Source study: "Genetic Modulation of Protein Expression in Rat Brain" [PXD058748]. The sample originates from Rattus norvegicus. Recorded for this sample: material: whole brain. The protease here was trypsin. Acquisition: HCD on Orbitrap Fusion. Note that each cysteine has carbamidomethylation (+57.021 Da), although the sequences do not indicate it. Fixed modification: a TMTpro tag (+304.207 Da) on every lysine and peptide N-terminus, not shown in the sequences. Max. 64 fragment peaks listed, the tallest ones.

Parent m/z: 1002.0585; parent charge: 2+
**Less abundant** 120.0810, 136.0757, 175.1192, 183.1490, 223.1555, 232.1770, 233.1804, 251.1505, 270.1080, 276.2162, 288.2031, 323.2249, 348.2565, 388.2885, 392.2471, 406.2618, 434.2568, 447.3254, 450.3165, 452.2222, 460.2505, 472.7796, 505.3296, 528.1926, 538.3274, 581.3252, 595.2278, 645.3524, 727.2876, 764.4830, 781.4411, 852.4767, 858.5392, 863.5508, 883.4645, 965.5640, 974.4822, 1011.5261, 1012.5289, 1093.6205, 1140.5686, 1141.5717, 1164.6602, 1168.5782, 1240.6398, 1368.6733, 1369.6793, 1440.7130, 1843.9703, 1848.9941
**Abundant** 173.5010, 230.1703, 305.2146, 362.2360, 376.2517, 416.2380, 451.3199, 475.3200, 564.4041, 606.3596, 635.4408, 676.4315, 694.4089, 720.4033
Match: GIMNYQEVEALK
Estimated confidence: confident
Not ruled out: nothing close
Modified residues: only the fixed ones; Precursor mass error: -1.5 ppm; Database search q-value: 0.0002; Source protein: Interleukin-1 receptor accessory protein-like 1 (Il1rapl1, P59824); Protein's organism: Rattus norvegicus; Observed mass: 2002.102 Da
Ion assignments:
136.0757  imm. Y
305.2146  intact tag
362.2360  b1
447.3254  a2
451.3199  y1
475.3200  b2
564.4041  y2
606.3596  b3
635.4408  y3
720.4033  b4
764.4830  y4
863.5508  y5
883.4645  b5
1011.5261  b6
1012.5289  b6 isotope
1140.5686  b7
1368.6733  b9